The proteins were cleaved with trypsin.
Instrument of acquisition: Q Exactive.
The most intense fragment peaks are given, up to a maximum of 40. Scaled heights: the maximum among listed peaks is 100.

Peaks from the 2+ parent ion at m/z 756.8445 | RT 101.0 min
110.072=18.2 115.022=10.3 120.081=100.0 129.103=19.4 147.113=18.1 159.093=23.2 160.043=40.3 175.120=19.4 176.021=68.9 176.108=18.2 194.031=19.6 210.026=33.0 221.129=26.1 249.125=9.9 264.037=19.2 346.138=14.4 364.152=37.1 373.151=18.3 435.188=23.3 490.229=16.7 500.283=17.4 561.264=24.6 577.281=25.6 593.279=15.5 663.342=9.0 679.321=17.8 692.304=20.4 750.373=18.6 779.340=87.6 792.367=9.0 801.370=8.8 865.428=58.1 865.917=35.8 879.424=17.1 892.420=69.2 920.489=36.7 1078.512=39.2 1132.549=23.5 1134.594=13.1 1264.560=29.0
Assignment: FTDAWLSMAGNGDK [99%]
Chemical formula: C66H97N17O22S
Calculated mass: 1511.6715 Da
Precursor mass error: +2.0 ppm
Backbone bonds with an ion: 9 of 13
Explained peaks: 120.081 is imm. F; 779.340 is y8; 892.420 is y9; 1078.512 is y10; 364.152 is b3; 1264.560 is y12; 221.129 is a2; 561.264 is y6; 435.188 is b4; 159.093 is imm. W; 692.304 is y7; 129.103 is y1-H2O; 373.151 is DAW internal; 147.113 is y1; 490.229 is y5; 346.138 is b3-H2O; 249.125 is b2